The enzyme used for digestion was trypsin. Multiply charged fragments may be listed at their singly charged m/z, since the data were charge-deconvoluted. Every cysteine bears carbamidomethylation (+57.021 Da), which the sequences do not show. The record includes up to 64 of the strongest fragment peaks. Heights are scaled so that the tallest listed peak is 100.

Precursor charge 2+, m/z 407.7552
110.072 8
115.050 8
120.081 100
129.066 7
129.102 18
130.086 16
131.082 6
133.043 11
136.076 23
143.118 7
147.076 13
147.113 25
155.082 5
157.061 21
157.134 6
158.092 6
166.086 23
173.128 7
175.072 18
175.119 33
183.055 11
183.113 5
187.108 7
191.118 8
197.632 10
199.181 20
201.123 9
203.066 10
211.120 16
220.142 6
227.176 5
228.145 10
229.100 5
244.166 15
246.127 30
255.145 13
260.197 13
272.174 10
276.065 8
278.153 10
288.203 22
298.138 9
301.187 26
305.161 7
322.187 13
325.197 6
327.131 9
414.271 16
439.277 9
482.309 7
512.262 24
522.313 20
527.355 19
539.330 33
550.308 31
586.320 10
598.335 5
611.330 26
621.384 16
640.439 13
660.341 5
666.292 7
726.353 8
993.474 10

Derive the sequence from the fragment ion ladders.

A neutral mass of 813.496 Da follows from the precursor at m/z 407.7552 with charge 2+.

The y-ion series, read from the C-terminus, with a start of 19.018 (water plus a proton):
y1 147.113: +128.095 = K
y2 244.166: +97.053 = P
y3 301.187: +57.021 = G
y4 414.271: +113.084 = L/I
y5 527.355: +113.084 = L/I
y6 640.439: +113.084 = L/I
Delta mass, final y ion to intact peptide (MH+): 174.06 = a gap consistent with S + S

Result: [174.06 Da]LLLGPK, incomplete where a mass is shown. I and L are not distinguished.

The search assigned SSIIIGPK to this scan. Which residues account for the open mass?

SS accounts for the 174.06 gap (calc. 174.064).
Its calculated mass is 813.496 Da, and the precursor gives 813.496.

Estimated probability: 99%
What each peak is: 129.102 [y1-H2O]; 130.086 [y1-NH3]; 147.076 [a2]; 147.113 [y1]; 157.061 [b2-H2O]; 175.072 [b2]; 244.166 [y2]; 301.187 [y3]; 414.271 [y4]; 527.355 [y5]; 640.439 [y6]